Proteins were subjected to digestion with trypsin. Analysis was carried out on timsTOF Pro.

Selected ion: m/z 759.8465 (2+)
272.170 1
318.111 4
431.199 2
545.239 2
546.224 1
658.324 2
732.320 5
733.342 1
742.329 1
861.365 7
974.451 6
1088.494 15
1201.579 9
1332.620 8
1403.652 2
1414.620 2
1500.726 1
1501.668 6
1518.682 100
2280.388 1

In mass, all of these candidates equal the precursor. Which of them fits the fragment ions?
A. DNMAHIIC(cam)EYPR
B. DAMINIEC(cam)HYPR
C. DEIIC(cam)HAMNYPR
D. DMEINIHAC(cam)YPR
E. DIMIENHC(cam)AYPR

B (DAMINIEC(cam)HYPR). Matched b and y ions stand at 2 for A, 12 for B, 2 for C, 2 for D and 2 for E.

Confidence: 0.99
Explained peaks: y2 = 272.170 | b3 = 318.111 | b4 = 431.199 | b5 = 545.239 | b6 = 658.324 | y5 = 732.320 | y6 = 861.365 | y7 = 974.451 | y8 = 1088.494 | y9 = 1201.579 | y10 = 1332.620 | y11 = 1403.652 | precursor = 1518.682